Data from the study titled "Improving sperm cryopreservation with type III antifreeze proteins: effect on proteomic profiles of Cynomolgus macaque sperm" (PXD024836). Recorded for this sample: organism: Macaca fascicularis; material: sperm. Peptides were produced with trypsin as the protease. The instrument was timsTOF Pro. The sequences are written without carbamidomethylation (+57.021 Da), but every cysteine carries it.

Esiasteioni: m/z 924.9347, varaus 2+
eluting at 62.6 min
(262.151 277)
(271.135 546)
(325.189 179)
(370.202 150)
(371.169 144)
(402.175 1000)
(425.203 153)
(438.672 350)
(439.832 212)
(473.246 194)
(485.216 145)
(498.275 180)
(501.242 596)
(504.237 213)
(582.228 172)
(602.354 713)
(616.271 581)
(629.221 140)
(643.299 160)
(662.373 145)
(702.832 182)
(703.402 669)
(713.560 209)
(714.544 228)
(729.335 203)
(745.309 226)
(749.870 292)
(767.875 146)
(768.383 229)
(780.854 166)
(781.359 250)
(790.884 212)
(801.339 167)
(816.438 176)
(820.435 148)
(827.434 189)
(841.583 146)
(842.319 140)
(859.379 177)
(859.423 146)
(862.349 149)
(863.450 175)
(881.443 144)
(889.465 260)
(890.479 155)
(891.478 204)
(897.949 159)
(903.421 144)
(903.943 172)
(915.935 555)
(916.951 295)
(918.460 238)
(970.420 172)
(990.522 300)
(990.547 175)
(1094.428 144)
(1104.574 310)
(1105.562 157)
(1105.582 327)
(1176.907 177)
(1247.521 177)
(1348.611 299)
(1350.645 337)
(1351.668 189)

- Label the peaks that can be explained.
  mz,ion
262.151,y2
271.135,b3
402.175,b4
473.246,a5
501.242,b5
602.354,y5
616.271,b6
703.402,y6
745.309,b7
781.359,y13-NH3++
842.319,b8-NH3
915.935,precursor-H2O++
990.522,y8
1104.574,y9
1105.582,y9 isotope
1247.521,b11

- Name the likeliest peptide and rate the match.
    GNVMVDENTWTNLLSR (99%)

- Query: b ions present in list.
  b3, b4, b5, b6, b7 and b11.

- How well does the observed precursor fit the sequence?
  Theoretical m/z = 924.9491, thus error = -15.5 ppm.

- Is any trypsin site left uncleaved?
  None were missed.

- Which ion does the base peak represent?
  m/z 402.175 is identified as b4, representing the first 4 residues (GNVM), charge 1+.